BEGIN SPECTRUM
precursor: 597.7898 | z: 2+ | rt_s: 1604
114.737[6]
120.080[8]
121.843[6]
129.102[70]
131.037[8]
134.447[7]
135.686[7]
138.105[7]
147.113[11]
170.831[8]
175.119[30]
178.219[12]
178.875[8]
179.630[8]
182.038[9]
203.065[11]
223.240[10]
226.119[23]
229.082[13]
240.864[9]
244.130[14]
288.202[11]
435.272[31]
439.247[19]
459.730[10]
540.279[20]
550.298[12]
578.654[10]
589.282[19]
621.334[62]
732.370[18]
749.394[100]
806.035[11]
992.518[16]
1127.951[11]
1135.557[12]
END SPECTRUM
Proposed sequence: DSDKQADFLR 0.99
Monoisotopic mass: 1193.5677 Da
Error: -2.2 ppm
Cleavages seen: 9 of 9
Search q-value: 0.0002
Protein: Secretion protein HlyD family protein (Fjoh_1354, A5FK85)
Taxon: Flavobacterium johnsoniae
Residues the ladder does not order: none
Explained peaks: 749.394 y(6), 621.334 y(5), 435.272 y(3), 175.119 y(1), 540.279 y(9) 2+, 589.282 parent-NH3 2+, 439.247 y(7) 2+, 732.370 y(6)-NH3, 992.518 y(8), 244.130 DK internal, 550.298 y(4), 288.202 y(2), 203.065 b(2), 120.080 imm F

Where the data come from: Biological source: Flavobacterium johnsoniae UW101. The sample was digested using trypsin. Instrument = Orbitrap Fusion Lumos.